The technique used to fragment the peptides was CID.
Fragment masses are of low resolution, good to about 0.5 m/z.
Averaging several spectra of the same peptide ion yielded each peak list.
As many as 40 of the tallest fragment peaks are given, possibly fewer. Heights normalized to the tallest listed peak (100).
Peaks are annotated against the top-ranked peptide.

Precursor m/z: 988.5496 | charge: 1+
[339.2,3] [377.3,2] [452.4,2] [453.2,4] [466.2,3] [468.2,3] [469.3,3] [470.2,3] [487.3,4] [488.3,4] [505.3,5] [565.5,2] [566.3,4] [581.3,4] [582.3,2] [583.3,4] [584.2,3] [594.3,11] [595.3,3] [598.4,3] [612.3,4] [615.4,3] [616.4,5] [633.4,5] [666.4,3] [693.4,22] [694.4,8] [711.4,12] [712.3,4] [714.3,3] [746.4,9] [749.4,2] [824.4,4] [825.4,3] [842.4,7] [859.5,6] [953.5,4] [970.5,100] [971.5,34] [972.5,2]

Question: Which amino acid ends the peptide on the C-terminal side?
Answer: Lysine (K).

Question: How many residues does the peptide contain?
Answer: Residues: 8.

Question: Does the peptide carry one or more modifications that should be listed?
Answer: No, none.

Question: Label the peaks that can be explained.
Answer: 746.4 y6, 711.4 b6, 594.3 b5-18, 693.4 b6-18, 824.4 b7-18, 970.5 precursor-18, 595.3 b5-18 isotope, 694.4 b6-18 isotope, 712.3 b6 isotope, 825.4 b7-18 isotope

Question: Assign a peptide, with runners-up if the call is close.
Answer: ELLQQVMK
ID confidence: high

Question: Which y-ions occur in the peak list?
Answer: y6.